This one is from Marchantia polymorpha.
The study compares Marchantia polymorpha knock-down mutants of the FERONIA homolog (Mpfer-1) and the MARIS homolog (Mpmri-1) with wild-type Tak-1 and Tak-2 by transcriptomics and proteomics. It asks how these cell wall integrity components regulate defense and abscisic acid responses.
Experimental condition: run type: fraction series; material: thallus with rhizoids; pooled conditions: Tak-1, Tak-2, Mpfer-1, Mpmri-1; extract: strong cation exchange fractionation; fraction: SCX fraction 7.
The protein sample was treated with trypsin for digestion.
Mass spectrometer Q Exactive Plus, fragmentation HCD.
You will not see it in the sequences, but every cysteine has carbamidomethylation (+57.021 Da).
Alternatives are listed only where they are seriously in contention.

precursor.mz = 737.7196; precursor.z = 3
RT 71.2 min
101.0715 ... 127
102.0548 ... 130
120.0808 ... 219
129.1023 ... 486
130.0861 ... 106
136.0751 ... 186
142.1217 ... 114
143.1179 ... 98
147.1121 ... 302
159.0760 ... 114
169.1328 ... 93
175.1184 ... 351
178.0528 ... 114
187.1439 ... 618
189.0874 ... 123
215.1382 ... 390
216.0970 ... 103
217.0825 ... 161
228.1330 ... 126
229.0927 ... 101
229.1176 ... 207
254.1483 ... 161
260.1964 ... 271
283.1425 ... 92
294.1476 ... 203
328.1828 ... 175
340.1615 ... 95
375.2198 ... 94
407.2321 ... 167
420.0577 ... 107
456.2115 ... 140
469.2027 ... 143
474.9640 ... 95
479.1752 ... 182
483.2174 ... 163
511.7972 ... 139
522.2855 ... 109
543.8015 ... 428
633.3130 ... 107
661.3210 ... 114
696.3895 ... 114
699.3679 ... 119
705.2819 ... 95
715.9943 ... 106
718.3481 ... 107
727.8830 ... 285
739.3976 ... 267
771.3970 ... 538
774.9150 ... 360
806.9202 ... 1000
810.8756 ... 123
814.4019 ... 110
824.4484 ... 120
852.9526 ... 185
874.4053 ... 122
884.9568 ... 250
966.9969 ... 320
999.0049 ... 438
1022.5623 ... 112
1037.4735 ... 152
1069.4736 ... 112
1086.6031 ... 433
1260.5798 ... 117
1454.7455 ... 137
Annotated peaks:
- 102.05: Imm-E
- 129.10: y1-H2O
- 130.09: y1-NH3
- 147.11: y1
- 159.08: int. TG
- 187.14: a2
- 215.14: b2
- 216.10: int. TGG
- 228.13: int. GVA
- 229.09: int. GGN
- 254.15: b3-H2O
- 294.15: y2
- 407.23: y3
- 483.22: b6-NH3
- 511.80: y9-CH4SO^2+
- 543.80: y9^2+
- 699.37: y12^2+
- 727.88: y13^2+
- 739.40: y14-CH4SO^2+
- 771.40: y14^2+
- 774.92: y15-CH4SO^2+
- 806.92: y15^2+
- 814.40: b10
- 884.96: y17^2+
- 999.00: y20^2+
- 1086.60: y9
- 1454.75: y13
Peptide: ITGGNGVASGPVDPSRLPEIM[Oxidation]K
Match probability: 0.90
Chemical formula: C94H159N27O32S
Monoisotopic mass: 2210.1365 Da
Cleavages seen: 10 of 21
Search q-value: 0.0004
Protein match: urease (AXG93_2253s1060, A0A176VU74)
Protein positions: 299-320
Species: Marchantia polymorpha
Observed mass: 2210.137 Da